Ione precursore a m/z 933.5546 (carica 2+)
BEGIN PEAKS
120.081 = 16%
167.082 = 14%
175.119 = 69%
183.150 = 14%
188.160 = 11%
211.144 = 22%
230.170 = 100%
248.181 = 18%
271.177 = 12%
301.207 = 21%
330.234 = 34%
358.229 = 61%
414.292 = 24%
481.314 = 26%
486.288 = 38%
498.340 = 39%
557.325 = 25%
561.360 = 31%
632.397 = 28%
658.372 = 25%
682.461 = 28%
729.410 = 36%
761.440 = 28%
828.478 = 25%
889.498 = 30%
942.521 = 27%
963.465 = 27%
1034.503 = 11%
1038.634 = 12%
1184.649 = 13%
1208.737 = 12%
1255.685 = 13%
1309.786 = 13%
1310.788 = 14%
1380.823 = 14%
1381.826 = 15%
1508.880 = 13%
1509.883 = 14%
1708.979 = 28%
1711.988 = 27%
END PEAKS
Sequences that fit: {"[TMT6plex]-QQATAVNIEAIPLLR": 0.99}
PTMs: a TMT 6/10/11-plex tag on the N-terminus
Chemical formula: C80[13C]4H145N22[15N]O24
Theoretical neutral mass: 1865.0937 Da
Bond coverage: 11 of 14
Measured neutral mass: 1865.095 Da
Interpreted peaks:
BEGIN PEAKS
120.081 = 16% unknown
167.082 = 14% unknown
175.119 = 69% y1
183.150 = 14% IP-CO internal
188.160 = 11% unknown
211.144 = 22% IP internal
230.170 = 100% cleaved tag
248.181 = 18% unknown
271.177 = 12% y2-NH3
301.207 = 21% unknown
330.234 = 34% a1
358.229 = 61% b1
414.292 = 24% unknown
481.314 = 26% y4-NH3
486.288 = 38% b2
498.340 = 39% y4
557.325 = 25% b3
561.360 = 31% unknown
632.397 = 28% unknown
658.372 = 25% b4
682.461 = 28% y6
729.410 = 36% b5
761.440 = 28% unknown
828.478 = 25% b6
889.498 = 30% unknown
942.521 = 27% b7
963.465 = 27% unknown
1034.503 = 11% unknown
1038.634 = 12% y9
1184.649 = 13% b9
1208.737 = 12% y11
1255.685 = 13% b10
1309.786 = 13% y12
1310.788 = 14% y12 13C
1380.823 = 14% y13
1381.826 = 15% y13 13C
1508.880 = 13% y14
1509.883 = 14% y14 13C
1708.979 = 28% unknown
1711.988 = 27% unknown
END PEAKS

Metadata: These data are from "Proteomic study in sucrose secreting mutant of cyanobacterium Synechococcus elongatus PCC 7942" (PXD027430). Sampled organism(s): Synechococcus elongatus PCC 7942 = FACHB-805. Proteomic analysis of a Synechococcus elongatus PCC 7942 strain engineered for inducible sucrose secretion, to see how sucrose export changes the proteome. Samples were TMT-labelled and pooled, so the single run holds several conditions mixed together. Protein pellets digested with trypsin in ammonium bicarbonate/trifluoroethanol after TCEP/iodoacetamide; C18 StageTip cleanup; TMT labelling, pooled, SepPak cleanup; nanoLC C18 125 min gradient; Q Exactive HF-X, top-10 HCD. The sample: strain: PCC 7942. Peptides were produced with trypsin as the protease.